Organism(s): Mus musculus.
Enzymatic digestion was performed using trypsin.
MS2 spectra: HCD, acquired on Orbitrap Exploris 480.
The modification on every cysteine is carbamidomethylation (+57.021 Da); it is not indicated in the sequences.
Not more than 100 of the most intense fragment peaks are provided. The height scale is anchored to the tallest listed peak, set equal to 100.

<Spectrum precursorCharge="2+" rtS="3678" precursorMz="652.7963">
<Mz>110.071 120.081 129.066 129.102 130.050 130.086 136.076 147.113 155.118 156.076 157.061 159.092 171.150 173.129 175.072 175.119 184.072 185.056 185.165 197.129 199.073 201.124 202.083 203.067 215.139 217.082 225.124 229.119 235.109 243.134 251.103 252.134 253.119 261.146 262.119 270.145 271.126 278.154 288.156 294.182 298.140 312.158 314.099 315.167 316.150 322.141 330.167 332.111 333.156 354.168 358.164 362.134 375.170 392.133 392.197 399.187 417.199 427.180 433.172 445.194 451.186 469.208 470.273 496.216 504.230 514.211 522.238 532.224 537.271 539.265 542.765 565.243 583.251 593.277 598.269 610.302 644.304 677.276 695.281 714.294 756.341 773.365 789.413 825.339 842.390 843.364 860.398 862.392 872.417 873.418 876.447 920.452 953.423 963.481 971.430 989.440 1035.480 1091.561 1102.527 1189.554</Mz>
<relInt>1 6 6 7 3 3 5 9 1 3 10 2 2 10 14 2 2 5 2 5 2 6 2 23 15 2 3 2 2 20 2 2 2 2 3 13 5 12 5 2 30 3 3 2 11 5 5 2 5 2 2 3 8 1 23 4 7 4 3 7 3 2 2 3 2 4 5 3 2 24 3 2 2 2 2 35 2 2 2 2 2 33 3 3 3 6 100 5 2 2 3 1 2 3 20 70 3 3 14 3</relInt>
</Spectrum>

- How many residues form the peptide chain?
  Peptide length = 11 residues.

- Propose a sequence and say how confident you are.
  * N(+0.98)SLESYAFNMK [firm, 99%]

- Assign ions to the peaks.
  imm. F 120.081, y1-H2O 129.102, y1-NH3 130.086, imm. Y 136.076, y1 147.113, internal-SL-CO 173.129, a2 175.072, b2-H2O 185.056, internal-ES-H2O 199.073, internal-SL 201.124, b2 203.067, internal-LE-CO 215.139, internal-ES 217.082, internal-LE-H2O 225.124, internal-YA 235.109, internal-LE 243.134, internal-SY 251.103, internal-FN 262.119, y2 278.154, a3 288.156, b3-H2O 298.140, internal-SLE-H2O 312.158, b3 316.150, internal-SYA 322.141, internal-SLE 330.167, internal-AFN 333.156, y3-NH3 375.170, y3 392.197, a4 417.199, b4-H2O 427.180, b4 445.194, internal-ESYA 451.186, internal-SYAF 469.208, internal-YAFN 496.216, a5 504.230, b5-H2O 514.211, y4-NH3 522.238, b5 532.224, y4 539.265, y9-H2O++ 542.765, y5-NH3 593.277, y5 610.302, b6-H2O 677.276, y6-NH3 756.341, y6 773.365, y7-H2O 842.390, y7-NH3 843.364, y7 860.398, y8-H2O 971.430, y8 989.440, y9 1102.527, y10 1189.554

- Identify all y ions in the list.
  y1, y2, y3, y4, y5, y6, y7, y8, y9 and y10.

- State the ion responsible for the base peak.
  The ion observed at m/z 860.398 is y7. It represents the last 7 residues (SYAFNMK), charge 1+.

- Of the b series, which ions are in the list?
  b2, b3, b4 and b5.